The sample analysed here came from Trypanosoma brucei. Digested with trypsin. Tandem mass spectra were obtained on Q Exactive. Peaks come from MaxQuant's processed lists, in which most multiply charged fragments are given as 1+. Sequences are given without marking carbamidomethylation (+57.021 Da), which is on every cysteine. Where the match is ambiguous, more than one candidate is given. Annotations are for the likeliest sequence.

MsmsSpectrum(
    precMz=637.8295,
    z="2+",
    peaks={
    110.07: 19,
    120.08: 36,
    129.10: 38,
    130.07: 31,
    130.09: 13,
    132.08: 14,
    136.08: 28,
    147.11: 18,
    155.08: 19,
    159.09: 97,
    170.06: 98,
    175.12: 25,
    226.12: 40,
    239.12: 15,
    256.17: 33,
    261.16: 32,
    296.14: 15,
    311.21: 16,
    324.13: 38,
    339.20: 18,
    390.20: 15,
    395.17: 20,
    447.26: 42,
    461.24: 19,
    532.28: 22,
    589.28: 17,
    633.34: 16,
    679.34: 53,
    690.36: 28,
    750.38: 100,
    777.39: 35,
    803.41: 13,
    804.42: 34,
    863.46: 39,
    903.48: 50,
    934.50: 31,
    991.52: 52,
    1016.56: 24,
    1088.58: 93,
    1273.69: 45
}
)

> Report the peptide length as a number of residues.
Peptide length = 13 residues.

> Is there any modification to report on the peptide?
None.

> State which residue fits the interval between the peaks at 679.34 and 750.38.
The separation is 71.04, consistent with alanine (A) at residue mass 71.04.

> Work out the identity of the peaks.
147.11: y(1) | 261.16: y(3) | 390.20: y(4) | 461.24: y(5) | 532.28: y(6) | 679.34: y(7) | 750.38: y(8) | 863.46: y(9) | 934.50: y(10) | 991.52: y(11) | 1088.58: y(12) | 129.10: y(1)-H2O | 130.09: y(1)-NH3 | 155.08: int PG | 226.12: int PGA | 256.17: int AIA | 339.20: int PGAI | 120.08: immonium F | 159.09: immonium W

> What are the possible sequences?
WPGAIAFAAEGGK (99%)

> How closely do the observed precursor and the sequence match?
The calculated m/z is 637.8300, so the error is -0.8 ppm.

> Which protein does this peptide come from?
Flagellar radial spoke component, putative (Tb11.02.2060, Q385W9), residues 504 to 516.

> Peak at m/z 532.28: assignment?
Ion: y(6). m/z: 532.28. Corresponds to the last 6 residues (AAEGGK), charge 1+.